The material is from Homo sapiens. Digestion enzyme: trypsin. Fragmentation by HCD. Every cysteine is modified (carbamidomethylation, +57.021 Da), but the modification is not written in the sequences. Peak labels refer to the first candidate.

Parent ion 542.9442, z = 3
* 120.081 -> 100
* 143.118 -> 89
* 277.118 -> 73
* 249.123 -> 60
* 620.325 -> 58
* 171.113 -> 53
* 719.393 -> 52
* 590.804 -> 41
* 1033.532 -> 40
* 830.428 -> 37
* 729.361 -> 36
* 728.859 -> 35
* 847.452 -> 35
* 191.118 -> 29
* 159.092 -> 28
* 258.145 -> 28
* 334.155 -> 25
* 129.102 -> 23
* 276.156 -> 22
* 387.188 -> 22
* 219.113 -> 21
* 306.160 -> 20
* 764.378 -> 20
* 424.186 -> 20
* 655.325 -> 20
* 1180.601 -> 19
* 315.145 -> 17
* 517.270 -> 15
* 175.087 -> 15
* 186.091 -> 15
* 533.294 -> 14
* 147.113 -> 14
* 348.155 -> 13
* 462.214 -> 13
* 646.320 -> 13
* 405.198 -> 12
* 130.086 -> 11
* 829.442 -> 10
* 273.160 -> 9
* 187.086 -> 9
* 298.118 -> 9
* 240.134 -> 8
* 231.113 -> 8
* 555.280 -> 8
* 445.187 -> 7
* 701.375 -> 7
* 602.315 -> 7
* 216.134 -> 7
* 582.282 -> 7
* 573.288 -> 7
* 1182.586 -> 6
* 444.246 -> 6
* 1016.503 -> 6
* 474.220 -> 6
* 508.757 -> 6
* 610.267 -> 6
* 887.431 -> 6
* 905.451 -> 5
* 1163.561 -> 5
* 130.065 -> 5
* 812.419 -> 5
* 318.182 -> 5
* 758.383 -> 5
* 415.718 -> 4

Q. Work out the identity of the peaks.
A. 147.11 is y1+ +K, 276.16 is y2+ +E, 405.20 is y3+ +E, 533.29 is y4+ +K, 620.33 is y5+ +S, 719.39 is y6+ +V, 847.45 is y7+ +Q, 1033.53 is y8+ +W, 517.27 is y8++, 1180.60 is y9+ +F, 590.80 is y9++, 655.33 is y10++ +E, 728.86 is y11++ +F, 764.38 is y12++ +A, 171.11 is b2+ +VA, 318.18 is b3+ +F, 129.10 is y1-H2O+, 130.09 is y1-NH3+, 258.15 is y2-H2O+, 387.19 is y3-H2O+, 602.32 is y5-H2O+, 829.44 is y7-H2O+, 830.43 is y7-NH3+, 415.72 is y7-NH3++, 1016.50 is y8-NH3+, 508.76 is y8-NH3++, 646.32 is y10-H2O++, 143.12 is a2+, 191.12 is internal-AF-CO, 216.13 is internal-SK, 219.11 is internal-AF, 249.12 is internal-FE-CO, 277.12 is internal-FE, 306.16 is internal-FW-CO, 315.15 is internal-WQ, 334.16 is internal-FW, 348.16 is internal-AFE, 424.19 is internal-FEF, 444.25 is internal-VSKE, 462.21 is internal-FWQ, 474.22 is internal-SKEE, 610.27 is internal-FEFW, 120.08 is Imm-F, 159.09 is Imm-W, 729.36 is y11++ isotope

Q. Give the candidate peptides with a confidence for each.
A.
1. VAFEFWQVSKEEK: secure

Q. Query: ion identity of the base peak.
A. The peak at m/z 120.081 is Imm-F: the immonium ion of phenylalanine.

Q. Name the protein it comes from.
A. Low density lipoprotein receptor adapter protein 1 (LDLRAP1, Q5SW96), residues 167 to 179.

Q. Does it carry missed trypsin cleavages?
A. 1 missed, following K10.